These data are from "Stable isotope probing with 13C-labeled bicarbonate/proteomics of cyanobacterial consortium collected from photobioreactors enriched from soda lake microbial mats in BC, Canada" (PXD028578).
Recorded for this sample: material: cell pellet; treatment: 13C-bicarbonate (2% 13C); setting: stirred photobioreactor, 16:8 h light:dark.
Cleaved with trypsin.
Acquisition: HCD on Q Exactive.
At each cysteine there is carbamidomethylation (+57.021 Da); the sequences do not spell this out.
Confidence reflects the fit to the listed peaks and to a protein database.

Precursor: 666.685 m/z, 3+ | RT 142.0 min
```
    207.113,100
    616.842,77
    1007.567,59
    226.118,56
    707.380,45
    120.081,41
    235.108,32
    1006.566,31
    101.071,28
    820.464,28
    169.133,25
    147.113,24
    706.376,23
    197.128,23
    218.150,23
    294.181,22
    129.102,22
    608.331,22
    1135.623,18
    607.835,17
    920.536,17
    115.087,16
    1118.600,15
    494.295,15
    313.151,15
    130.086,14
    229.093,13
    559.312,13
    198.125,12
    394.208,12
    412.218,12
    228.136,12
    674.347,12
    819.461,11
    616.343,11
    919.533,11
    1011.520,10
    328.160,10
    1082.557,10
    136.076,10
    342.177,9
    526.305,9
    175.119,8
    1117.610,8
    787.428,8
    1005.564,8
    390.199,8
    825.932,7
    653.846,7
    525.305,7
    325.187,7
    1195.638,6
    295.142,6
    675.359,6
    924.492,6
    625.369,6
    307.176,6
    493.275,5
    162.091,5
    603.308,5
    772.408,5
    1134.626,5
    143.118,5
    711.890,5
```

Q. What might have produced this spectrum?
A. SFINNVQLASHLANVGDAK [confident]

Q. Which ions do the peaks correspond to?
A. 101.071 is Imm-Q, 120.081 is Imm-F, 129.102 is y1-H2O, 130.086 is y1-NH3, 147.113 is y1, 207.113 is a2, 218.150 is y2, 235.108 is b2, 328.160 is int. NNV, 342.177 is int. INN, 390.199 is y4, 603.308 is y6, 653.846 is b12-H2O++, 674.347 is y7, 711.890 is y14++, 787.428 is y8, 825.932 is y16++, 924.492 is y9, 1011.520 is y10, 1082.557 is y11, 1195.638 is y12

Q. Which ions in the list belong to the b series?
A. b2.

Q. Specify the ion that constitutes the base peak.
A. Peak at m/z 207.113, assigned a2: the first 2 residues (SF), charge 1+, minus CO.

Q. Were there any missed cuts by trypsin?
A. Missed cleavages: none.

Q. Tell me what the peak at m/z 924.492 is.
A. The peak at m/z 924.492 is assigned to y9, which represents the last 9 residues (HLANVGDAK), charge 1+.